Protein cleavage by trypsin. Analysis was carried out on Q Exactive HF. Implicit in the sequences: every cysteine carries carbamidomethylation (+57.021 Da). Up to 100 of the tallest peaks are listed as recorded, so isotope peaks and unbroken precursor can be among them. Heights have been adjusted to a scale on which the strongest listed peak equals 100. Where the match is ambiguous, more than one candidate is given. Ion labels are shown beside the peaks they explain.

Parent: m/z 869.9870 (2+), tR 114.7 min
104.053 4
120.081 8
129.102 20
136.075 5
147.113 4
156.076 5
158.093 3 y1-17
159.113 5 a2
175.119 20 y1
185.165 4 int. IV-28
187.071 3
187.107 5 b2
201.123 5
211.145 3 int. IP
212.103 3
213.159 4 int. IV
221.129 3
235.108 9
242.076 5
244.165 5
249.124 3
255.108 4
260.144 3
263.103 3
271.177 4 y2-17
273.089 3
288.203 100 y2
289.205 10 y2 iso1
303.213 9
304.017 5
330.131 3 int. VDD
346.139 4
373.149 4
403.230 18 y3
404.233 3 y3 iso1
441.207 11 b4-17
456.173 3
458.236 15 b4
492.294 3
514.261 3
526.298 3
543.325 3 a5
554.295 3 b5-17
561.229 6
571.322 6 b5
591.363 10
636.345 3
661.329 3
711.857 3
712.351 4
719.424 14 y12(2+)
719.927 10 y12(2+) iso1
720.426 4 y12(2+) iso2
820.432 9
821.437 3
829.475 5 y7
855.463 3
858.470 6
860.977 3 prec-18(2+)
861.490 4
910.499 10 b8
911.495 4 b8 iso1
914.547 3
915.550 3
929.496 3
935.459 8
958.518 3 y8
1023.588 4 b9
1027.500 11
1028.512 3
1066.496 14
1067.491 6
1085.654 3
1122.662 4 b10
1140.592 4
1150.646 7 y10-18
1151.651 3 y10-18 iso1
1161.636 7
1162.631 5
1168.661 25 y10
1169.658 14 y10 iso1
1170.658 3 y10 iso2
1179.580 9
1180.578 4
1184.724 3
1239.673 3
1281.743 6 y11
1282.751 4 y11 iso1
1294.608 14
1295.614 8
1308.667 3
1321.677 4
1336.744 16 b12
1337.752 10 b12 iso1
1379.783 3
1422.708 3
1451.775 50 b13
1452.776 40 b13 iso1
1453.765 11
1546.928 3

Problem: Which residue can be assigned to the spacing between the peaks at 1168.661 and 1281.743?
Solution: The residue mass of leucine or isoleucine (L/I) is 113.084, which matches the gap of 113.082.

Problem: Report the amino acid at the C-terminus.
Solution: R = arginine.

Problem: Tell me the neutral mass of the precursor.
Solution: Neutral mass: 1737.959 Da; formula: (m/z − 1.00728) × 2.

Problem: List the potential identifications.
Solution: SVDRIPIEIVVDDLR
Estimated probability: 99%

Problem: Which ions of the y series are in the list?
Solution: y1, y2, y3, y7, y8, y10, y11 and y12.